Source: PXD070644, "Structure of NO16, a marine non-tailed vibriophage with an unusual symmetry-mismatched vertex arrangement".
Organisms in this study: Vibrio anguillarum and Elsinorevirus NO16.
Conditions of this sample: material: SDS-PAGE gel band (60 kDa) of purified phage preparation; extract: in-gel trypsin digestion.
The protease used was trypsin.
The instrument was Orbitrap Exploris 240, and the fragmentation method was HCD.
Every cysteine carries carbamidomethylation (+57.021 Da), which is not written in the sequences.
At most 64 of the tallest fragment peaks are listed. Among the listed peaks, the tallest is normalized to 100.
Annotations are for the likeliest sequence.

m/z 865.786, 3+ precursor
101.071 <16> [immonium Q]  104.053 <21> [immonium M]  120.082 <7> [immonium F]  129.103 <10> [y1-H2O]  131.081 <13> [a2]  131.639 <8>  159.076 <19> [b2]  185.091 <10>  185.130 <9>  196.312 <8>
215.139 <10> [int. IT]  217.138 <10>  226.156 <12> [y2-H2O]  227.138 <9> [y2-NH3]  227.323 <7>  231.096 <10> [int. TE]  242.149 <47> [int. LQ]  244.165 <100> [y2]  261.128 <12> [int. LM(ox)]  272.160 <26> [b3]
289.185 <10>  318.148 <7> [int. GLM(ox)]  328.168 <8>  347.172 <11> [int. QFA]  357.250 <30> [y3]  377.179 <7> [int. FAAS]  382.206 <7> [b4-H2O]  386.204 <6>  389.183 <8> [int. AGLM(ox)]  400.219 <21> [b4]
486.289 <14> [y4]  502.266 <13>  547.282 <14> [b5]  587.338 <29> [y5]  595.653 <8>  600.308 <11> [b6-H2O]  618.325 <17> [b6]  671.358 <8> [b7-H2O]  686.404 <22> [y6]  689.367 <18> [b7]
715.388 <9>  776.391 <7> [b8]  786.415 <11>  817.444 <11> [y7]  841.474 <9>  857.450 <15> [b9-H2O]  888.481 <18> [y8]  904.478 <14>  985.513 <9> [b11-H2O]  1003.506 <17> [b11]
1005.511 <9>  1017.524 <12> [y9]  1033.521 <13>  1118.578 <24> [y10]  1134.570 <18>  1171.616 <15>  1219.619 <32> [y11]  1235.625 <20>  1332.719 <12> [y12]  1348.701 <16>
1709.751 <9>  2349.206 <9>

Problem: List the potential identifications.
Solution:
1. SALQFAASVAGLM(ox)ITTEAMVTELPK [0.90]
2. SALQFAASVAGLMITTEAM(ox)VTELPK [0.10]

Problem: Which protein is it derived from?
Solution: Chaperonin GroEL (groL, A0ABD4KMS5, Vibrio anguillarum), residues 502 to 526.

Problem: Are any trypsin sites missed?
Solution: Count: 0.

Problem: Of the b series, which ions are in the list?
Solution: b2, b3, b4, b5, b6, b7, b8 and b11.